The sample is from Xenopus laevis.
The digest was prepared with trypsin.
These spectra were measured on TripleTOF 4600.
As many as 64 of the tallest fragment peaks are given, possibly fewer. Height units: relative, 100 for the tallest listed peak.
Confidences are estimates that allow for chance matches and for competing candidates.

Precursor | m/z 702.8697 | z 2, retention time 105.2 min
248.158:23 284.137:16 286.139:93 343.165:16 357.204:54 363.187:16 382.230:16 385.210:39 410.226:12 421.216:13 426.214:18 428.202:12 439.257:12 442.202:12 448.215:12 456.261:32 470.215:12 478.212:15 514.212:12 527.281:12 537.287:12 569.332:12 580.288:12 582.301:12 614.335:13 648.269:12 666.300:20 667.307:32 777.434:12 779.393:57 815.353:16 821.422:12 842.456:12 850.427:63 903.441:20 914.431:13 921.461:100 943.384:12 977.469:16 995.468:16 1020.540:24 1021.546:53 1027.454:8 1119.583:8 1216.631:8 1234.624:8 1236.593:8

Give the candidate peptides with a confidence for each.
GIDVVAALSTDDTK
Conf.: confident, 99%

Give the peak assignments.
  248.158 y2
  286.139 b3
  363.187 y3
  385.210 b4
  478.212 y4
  666.300 y6
  779.393 y7
  850.427 y8
  903.441 y9-H2O
  921.461 y9
  1020.540 y10
  1119.583 y11
  1216.631 y12-H2O
  1234.624 y12

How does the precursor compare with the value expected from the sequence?
The calculated value is m/z 702.8645, and the resulting error is +7.4 ppm.

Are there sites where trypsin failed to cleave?
Missed cleavages: none.